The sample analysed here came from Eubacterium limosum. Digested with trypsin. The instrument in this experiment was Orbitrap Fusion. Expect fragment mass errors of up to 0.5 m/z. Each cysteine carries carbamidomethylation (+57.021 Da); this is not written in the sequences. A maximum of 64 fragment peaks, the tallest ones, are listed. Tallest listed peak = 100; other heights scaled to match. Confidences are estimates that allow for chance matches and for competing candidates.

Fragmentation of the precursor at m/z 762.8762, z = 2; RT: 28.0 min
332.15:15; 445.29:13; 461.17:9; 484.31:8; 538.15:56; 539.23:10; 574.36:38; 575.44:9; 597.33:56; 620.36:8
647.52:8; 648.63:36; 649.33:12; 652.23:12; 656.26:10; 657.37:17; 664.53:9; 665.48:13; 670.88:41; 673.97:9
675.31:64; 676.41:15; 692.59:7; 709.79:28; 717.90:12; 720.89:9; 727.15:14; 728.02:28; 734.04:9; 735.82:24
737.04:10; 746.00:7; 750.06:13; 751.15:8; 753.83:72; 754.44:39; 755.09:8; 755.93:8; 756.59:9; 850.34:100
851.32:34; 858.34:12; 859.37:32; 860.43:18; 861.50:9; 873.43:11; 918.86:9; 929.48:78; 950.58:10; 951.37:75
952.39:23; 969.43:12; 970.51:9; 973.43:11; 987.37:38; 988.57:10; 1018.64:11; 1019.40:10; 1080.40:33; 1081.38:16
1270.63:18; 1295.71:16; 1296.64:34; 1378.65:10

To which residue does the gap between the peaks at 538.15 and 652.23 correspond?
Observed 114.08, residue mass 114.04, matched to asparagine (N).

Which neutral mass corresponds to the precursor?
M = (m/z − 1.00728) × 2 = 1523.738 Da.

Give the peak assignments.
y4 538.15
y5 +N 652.23
y7 +PT 850.34
y8 +T 951.37
y9 +E 1080.40
y10^2 +I 597.33
y11^2 +F 670.88
b3 +AIF 332.15
b4 +I 445.29
b5 +E 574.36
b6 +T 675.31
b8 +PT 873.43
b9 +N 987.37
b12 +PM[Oxidation]M[Oxidation] 1378.65
b6-H2O 657.37
b9-H2O 969.43
precursor-H2O^2 753.83
y4 M+1 539.23
b5 M+1 575.44
b6 M+1 676.41
y7 M+1 851.32
y8 M+1 952.39
b9-H2O M+1 970.51
y9 M+1 1081.38

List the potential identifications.
AIFIETPTNPM[Oxidation]M[Oxidation]K [0.99]